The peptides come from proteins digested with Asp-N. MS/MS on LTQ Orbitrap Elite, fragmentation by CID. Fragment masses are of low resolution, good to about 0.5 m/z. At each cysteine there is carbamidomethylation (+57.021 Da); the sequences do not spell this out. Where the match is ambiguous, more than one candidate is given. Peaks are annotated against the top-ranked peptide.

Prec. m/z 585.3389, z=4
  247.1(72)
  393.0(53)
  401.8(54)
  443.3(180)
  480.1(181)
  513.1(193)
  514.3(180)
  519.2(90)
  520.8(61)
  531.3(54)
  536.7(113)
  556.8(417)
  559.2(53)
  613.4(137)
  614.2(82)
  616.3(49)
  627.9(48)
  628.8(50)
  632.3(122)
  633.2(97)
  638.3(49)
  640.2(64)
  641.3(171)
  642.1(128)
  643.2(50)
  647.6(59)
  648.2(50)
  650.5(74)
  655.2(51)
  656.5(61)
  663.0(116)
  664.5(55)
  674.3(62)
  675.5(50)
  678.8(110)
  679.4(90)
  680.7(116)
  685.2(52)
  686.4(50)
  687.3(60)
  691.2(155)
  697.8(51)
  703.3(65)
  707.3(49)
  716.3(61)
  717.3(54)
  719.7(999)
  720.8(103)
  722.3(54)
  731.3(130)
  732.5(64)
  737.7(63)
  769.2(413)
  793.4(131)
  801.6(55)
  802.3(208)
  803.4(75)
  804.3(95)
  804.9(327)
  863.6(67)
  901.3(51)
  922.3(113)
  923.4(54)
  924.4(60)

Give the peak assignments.
ion	m/z
b2	247.1
y5	443.3
y15^3+ or b9^2+	480.1
y6	514.3
y11^2+	520.8
b4	531.3
y17^3+	536.7
y7	613.4
b5	632.3
y14^2+	691.2
y15^2+	719.7
b6	731.3
b6 M+1	732.5
y16^2+	769.2
b7	802.3
b7 M+1	803.4
y17^2+	804.9
b16^2+	863.6

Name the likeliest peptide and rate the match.
DMRQTVAVGVIKAVEKVAPGAAK
Confidence: confident, 99%